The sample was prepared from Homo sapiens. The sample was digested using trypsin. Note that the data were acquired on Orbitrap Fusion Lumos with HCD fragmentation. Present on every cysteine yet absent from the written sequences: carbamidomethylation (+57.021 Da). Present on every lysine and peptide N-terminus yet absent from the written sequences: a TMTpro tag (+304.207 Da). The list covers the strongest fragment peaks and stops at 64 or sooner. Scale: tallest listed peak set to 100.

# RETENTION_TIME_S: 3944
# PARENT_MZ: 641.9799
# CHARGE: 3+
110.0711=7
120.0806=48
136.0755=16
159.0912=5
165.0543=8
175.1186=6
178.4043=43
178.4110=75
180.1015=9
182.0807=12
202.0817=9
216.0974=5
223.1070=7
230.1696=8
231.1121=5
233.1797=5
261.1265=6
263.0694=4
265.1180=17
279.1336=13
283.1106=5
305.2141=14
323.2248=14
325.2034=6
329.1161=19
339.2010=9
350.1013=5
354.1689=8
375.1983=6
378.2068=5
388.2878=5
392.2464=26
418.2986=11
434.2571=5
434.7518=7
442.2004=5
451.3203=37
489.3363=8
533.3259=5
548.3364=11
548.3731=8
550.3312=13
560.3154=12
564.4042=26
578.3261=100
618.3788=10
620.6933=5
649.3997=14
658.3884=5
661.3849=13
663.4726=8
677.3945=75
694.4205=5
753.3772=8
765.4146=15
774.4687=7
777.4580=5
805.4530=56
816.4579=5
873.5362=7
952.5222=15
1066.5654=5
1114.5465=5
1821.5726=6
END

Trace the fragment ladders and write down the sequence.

Precursor m/z 641.9799 at 3+ works out to 1922.918 Da neutral mass.

Series: y; read from: C-terminus; start: water plus a proton (19.018):
y1 182.0807: +163.0629 = Y
y2 329.1161: +147.0354 = M(+15.99)
y3 442.2004: +113.0843 = L/I
The whole peptide (MH+) lies 1481.72 above the last y ion, matching an open gap

b series, N-terminal residue first, counted from a proton (1.007):
b1 392.2464: +391.2391 = S with the terminal +304.21
b2 578.3261: +186.0797 = W
b3 677.3945: +99.0684 = V
b4 805.4530: +128.0585 = Q
b5 952.5222: +147.0692 = F
b6 1066.5654: +114.0432 = N

From b 1066.5654, y 442.2004 and the neutral mass: 416.17 = an open gap

Sequence with mass gaps: SWVQFN{416.17}LM[Oxidation]Y. L stands for leucine or isoleucine, which have the same mass.

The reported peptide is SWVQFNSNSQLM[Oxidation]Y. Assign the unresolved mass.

- SNSQ: calculated 416.166, observed 416.17
The peptide's calculated mass is 1922.916 Da.

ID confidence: 0.99
Marked peaks: 182.0807 (y1) | 329.1161 (y2) | 442.2004 (y3) | 392.2464 (b1) | 578.3261 (b2) | 677.3945 (b3) | 805.4530 (b4) | 952.5222 (b5) | 1066.5654 (b6) | 265.1180 (y2-CH4SO) | 560.3154 (b2-H2O) | 550.3312 (a2) | 649.3997 (a3) | 777.4580 (a4) | 202.0817 (int. NS) | 216.0974 (int. SQ) | 261.1265 (int. LM[Oxidation]) | 120.0806 (F immonium) | 136.0755 (Y immonium) | 159.0912 (W immonium) | 305.2141 (intact tag)